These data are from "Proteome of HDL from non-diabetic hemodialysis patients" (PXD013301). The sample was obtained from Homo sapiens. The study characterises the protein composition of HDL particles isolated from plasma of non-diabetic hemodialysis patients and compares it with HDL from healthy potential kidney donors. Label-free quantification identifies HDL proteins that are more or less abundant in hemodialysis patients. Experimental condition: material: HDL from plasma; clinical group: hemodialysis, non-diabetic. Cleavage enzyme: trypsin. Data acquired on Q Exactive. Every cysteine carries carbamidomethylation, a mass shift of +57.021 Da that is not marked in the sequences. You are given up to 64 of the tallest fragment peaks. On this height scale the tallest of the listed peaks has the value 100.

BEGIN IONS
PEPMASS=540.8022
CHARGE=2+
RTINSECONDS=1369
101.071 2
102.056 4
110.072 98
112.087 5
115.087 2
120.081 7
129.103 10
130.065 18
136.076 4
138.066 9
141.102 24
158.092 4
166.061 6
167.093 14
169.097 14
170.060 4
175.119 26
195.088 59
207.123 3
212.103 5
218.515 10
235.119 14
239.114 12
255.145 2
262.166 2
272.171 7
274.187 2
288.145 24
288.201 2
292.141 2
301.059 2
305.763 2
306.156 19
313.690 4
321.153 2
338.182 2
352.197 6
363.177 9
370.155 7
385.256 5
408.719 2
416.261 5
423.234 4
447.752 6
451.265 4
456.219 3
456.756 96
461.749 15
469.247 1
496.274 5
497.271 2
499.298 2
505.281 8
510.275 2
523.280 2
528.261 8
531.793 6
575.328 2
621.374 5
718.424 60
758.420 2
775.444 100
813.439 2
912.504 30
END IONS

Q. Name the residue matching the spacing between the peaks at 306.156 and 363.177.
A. Here the gap is 57.021, a match for glycine (G) with its residue mass of 57.021.

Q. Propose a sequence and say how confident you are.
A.
1. APHGPGLIYR - 99%

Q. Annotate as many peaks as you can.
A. {"imm H": 110.072, "imm R-NH3": 112.087, "imm Y": 136.076, "a2+": 141.102, "y1-NH3+": 158.092, "int. HG-CO": 167.093, "b2+": 169.097, "y1+": 175.119, "int. HG": 195.088, "int. PH-CO": 207.123, "int. GPG": 212.103, "int. PH": 235.119, "b3-H2O+": 288.145, "int. PHG": 292.141, "b3+": 306.156, "y2-NH3+": 321.153, "y2+": 338.182, "b4+": 363.177, "y3+": 451.265, "y8++": 456.756, "y9++": 505.281, "prec-H2O++": 531.793, "y5+": 621.374, "y6+": 718.424, "y7-NH3+": 758.420, "y7+": 775.444, "y8+": 912.504}

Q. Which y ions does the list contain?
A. y1, y2, y3, y5, y6, y7, y8 and y9.

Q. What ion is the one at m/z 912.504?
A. The peak at m/z 912.504 belongs to y8+, i.e. the last 8 residues (HGPGLIYR), charge 1+.